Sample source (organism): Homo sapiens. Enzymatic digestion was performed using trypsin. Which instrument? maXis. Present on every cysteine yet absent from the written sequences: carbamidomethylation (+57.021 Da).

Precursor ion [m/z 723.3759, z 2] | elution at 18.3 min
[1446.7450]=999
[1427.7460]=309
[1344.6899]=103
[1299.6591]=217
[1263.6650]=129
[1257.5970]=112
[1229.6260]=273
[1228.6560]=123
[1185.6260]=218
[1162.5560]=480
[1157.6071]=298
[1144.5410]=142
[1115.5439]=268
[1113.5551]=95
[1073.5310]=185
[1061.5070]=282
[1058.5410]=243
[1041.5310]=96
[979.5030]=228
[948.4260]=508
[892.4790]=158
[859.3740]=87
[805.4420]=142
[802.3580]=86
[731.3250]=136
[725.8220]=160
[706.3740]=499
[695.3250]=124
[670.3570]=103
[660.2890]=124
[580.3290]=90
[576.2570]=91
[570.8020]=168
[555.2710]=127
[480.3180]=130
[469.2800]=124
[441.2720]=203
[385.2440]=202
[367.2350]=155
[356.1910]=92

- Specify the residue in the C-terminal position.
  A (alanine).

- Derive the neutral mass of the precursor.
  1444.737 Da, which is the difference m/z − 1.00728 multiplied by 2.

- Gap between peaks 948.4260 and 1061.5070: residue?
  Spacing 113.0810 -> leucine or isoleucine (L/I), residue mass 113.0841.

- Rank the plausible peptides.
  AVLTIDEKGTEAAGA, probability 0.99

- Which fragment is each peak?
  367.2350: b4-H2O+, 385.2440: b4+, 480.3180: b5-H2O+, 570.8020: b11-NH3++, 576.2570: y7+, 948.4260: y10+, 1061.5070: y11+, 1144.5410: y12-H2O+, 1157.6071: b11+, 1162.5560: y12+, 1228.6560: b12+, 1299.6591: b13+